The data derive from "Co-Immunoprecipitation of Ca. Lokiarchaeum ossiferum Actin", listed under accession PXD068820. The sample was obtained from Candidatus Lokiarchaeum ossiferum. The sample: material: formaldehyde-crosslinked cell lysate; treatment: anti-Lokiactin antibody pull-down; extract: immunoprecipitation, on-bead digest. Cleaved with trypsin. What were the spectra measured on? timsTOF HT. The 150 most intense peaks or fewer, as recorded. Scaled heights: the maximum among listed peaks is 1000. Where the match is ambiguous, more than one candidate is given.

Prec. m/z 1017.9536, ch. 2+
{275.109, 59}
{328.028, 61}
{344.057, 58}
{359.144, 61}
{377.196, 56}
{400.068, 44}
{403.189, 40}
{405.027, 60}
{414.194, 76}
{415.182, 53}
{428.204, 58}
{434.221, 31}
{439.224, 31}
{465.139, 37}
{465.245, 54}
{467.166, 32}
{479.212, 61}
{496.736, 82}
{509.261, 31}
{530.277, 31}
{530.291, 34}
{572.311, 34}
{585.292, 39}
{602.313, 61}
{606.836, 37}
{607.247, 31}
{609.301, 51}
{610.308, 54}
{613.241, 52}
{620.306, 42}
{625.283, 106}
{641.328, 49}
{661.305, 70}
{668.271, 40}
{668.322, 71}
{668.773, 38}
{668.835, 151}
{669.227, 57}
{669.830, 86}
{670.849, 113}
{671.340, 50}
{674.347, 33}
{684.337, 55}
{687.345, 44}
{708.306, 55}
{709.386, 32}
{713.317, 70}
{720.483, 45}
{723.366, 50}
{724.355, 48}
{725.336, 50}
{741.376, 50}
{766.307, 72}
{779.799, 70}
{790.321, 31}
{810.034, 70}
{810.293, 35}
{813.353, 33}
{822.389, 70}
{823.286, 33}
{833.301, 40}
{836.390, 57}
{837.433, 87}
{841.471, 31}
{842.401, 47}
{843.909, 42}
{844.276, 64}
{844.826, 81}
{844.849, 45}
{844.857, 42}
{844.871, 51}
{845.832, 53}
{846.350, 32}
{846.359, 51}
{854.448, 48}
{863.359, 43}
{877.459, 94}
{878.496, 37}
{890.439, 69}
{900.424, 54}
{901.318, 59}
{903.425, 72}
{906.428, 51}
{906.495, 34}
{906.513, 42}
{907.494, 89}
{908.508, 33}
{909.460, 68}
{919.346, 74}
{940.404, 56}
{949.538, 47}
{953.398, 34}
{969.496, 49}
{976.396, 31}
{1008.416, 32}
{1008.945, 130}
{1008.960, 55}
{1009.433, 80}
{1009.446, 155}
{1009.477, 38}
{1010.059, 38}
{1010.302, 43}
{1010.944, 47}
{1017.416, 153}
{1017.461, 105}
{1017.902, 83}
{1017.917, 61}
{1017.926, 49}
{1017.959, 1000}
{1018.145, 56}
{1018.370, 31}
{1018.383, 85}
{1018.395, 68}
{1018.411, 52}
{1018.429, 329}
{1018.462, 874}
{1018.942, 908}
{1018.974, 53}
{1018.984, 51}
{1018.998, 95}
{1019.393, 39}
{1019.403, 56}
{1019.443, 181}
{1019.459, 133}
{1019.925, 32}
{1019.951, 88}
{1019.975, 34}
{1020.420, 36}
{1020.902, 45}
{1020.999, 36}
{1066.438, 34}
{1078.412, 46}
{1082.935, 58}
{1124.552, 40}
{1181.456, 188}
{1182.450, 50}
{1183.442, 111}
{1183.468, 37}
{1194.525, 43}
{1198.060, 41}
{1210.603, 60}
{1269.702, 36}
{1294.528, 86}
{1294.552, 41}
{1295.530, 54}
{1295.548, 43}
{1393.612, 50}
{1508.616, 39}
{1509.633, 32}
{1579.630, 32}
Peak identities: y3 377.196, b4-NH3 439.224, y5 607.247, b6-NH3 625.283, y6 708.306, b7-H2O 723.366, b7-NH3 724.355, b7 741.376, y14^2 790.321, b8-NH3 837.433, b8 854.448, b9 969.496, p-H2O^2 1008.945, p-NH3^2 1009.433, p-H2O^2+i 1009.446, p^2 1017.959, y9 1066.438, y10 1181.456, y10+i 1182.450, y11 1294.528, y11+i 1295.530, y12 1393.612, y13 1508.616, y14 1579.630
Match: QVLDADVIDDQDTDDETK (0.90)
Chemical formula: C82H131N21O39; Theoretical neutral mass: 2033.8913 Da; Precursor mass error: +0.7 ppm; Matched intensity: 22%; Cleavages seen: 9 of 17; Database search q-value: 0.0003; Measured neutral mass: 2033.893 Da